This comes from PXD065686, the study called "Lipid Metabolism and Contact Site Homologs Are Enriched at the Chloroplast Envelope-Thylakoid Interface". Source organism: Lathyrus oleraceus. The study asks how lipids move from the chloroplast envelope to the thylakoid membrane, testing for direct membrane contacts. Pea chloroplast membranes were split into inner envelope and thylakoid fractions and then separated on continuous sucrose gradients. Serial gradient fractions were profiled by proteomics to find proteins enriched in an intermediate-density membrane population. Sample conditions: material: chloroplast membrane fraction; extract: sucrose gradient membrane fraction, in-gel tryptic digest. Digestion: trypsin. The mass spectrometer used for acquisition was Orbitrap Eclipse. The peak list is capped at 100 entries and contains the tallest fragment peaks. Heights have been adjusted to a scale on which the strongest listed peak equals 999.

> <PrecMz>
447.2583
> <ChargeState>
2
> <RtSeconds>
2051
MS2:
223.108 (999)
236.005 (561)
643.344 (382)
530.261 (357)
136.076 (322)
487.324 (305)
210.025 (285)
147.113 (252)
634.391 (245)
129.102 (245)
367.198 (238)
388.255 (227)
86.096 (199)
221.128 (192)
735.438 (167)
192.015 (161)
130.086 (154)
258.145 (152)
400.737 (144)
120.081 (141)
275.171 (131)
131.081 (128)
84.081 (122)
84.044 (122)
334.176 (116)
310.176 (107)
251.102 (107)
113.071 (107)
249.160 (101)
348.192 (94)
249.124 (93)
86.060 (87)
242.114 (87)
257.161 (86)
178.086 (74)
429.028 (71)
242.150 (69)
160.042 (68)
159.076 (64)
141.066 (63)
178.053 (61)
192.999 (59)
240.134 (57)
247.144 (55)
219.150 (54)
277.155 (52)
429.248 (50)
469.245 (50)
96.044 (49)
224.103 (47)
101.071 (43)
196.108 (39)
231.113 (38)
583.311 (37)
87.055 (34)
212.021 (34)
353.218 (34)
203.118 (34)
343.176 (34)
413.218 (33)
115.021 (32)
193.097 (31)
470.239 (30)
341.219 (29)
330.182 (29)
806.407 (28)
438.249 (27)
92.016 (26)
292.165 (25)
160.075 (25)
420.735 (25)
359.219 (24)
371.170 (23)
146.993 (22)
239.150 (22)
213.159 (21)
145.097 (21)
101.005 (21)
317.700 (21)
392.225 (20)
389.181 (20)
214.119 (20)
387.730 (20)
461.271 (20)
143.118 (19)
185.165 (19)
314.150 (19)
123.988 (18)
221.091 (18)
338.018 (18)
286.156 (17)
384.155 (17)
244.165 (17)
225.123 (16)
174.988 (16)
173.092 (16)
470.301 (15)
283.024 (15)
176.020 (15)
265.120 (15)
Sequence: GTTFVLQK
Reliability: firm, 99%
Modified residues: none | Formula: C41H68N10O12 | Calculated mass: 892.5018 Da | Mass error: +0.3 ppm | Bond coverage: 6 of 7 | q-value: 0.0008 | Protein: Plastid-lipid-associated protein 12 (KIW84_066462, A0A9D5A8M4) | Position in protein: 217-224 | Species: Pisum sativum | Observed mass: 892.502 Da | Order not shown by the fragments: G1-T2
Assigned peaks: 147.113 y1 +K, 275.171 y2 +Q, 388.255 y3 +L, 487.324 y4 +V, 244.165 y4++, 634.391 y5 +F, 317.700 y5++, 735.438 y6 +T, 159.076 b2 +GT, 129.102 y1-H2O, 130.086 y1-NH3, 257.161 y2-H2O, 258.145 y2-NH3, 470.301 y4-NH3, 359.219 y6-H2O++, 141.066 b2-H2O, 242.114 b3-H2O, 389.181 b4-H2O, 131.081 a2, 438.249 prec-H2O++, 330.182 int. TFV-H2O, 341.219 int. VLQ, 348.192 int. TFV, 84.044 immonium Q-NH3, 84.081 immonium K-NH3, 86.096 immonium L/I, 101.071 immonium Q, 120.081 immonium F